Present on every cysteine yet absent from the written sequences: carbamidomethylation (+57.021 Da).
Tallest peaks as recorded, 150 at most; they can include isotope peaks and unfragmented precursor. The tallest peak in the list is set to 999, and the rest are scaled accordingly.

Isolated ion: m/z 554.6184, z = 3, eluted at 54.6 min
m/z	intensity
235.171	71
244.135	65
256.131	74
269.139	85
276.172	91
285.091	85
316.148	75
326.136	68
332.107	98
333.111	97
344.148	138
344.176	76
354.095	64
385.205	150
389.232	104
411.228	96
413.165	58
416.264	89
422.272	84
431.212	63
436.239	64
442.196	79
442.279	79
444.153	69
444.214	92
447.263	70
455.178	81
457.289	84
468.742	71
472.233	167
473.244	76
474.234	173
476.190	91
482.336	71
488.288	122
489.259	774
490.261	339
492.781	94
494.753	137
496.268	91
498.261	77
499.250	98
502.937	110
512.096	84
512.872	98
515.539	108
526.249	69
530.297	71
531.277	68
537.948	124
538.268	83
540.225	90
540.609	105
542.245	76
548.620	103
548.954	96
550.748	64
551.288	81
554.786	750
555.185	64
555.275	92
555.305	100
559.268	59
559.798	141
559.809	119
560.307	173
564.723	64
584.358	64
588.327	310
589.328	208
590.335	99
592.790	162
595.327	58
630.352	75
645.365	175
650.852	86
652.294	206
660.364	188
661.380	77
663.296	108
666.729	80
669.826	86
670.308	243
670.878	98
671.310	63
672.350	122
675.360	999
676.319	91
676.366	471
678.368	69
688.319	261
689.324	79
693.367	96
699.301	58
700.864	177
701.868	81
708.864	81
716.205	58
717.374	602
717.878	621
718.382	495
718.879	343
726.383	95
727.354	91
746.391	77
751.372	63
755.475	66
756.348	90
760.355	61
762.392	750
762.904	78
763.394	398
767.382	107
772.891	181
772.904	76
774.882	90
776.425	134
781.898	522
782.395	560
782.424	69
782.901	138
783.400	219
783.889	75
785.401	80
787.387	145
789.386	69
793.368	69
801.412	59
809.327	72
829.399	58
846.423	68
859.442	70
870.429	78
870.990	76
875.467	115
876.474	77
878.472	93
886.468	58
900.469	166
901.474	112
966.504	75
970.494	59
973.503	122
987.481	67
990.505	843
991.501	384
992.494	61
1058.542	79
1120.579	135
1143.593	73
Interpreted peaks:
| m/z | ion |
|---|---|
| 316.148 | a3 |
| 326.136 | b3-18 |
| 344.148 | b3 |
| 344.176 | y2-17 |
| 413.165 | b4-18 |
| 472.233 | y3-17 |
| 489.259 | y3 |
| 490.261 | y3 13C |
| 526.249 | b5-18 |
| 548.620 | precursor-18^3 |
| 548.954 | precursor-18^3 13C |
| 551.288 | y9-17^2 |
| 559.798 | y9^2 |
| 588.327 | y4 |
| 589.328 | y4 13C |
| 590.335 | y4 13C2 |
| 650.852 | y11-18^2 |
| 675.360 | y5 |
| 676.366 | y5 13C |
| 708.864 | y12-17^2 |
| 717.374 | y12^2 |
| 717.878 | y12^2 13C |
| 718.382 | y12^2 13C2 |
| 718.879 | y12^2 13C3 |
| 762.392 | y6 |
| 763.394 | y6 13C |
| 772.891 | y13-18^2 |
| 781.898 | y13^2 |
| 782.395 | y13^2 13C |
| 782.901 | y13^2 13C2 |
| 783.400 | y13^2 13C3 |
| 787.387 | b7 |
| 875.467 | y7 |
| 876.474 | y7 13C |
| 900.469 | b8 |
| 901.474 | b8 13C |
| 990.505 | y8 |
| 991.501 | y8 13C |
Sequence: VEDSIKDLSSVQWR
Confidence: 99%
Chemical formula: C72H116N20O25
Calculated monoisotopic mass: 1660.8420 Da
Precursor error: -5.2 ppm
Cleavages seen: 10 of 13
Protein match: ATP synthase subunit b (EDS130_LOCUS26127, A0A814XH16)
Neutral mass: 1660.833 Da
Residues whose order the peaks leave open: S4-I5, Q12-R14

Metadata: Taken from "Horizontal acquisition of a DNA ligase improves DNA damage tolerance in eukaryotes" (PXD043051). Sampled organism(s): Adineta vaga. Sample details: material: whole animal soluble protein extract. Digest: trypsin. Instrument | timsTOF Pro.